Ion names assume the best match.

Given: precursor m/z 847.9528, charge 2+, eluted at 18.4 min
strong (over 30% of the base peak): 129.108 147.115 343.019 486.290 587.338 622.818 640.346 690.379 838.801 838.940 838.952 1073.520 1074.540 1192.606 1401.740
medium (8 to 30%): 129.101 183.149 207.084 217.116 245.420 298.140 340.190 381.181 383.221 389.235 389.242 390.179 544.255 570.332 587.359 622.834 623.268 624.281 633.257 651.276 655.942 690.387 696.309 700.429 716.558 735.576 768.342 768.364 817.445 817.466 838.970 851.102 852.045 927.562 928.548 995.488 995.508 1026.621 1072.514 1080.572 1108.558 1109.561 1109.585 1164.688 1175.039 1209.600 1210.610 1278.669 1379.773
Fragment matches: 147.115 (y1), 389.242 (y3), 486.290 (y4), 587.338 (y5), 700.429 (y6), 927.562 (y8), 1026.621 (y9), 1379.773 (y12), 690.379 (y12^2), 768.342 (b7), 995.488 (b9), 1108.558 (b10), 1209.600 (b11), 129.101 (y1-H2O), 298.140 (b3-H2O), 651.276 (b6-H2O), 1192.606 (b11-NH3), 1401.740 (b13-H2O), 1080.572 (a10), 838.952 (parent-H2O^2), 340.190 (int. PLE), 1210.610 (b11+i)
Rank 1: ESVTDHVNLITPLEK
Probability correct: 0.99
Modifications: none; Calculated monoisotopic mass: 1693.8887 Da; Bond coverage: 8 of 14; Protein match: Serum amyloid P-component (APCS, P02743); Location: 33-47; Neutral mass: 1693.891 Da

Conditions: Sample organism: Homo sapiens. Experimental condition: run type: pooled QC; method: iterative MS/MS, 4 µl injection, HSA/immunoglobulin depleted. Proteins were digested with trypsin. Fragmentation was done with CID.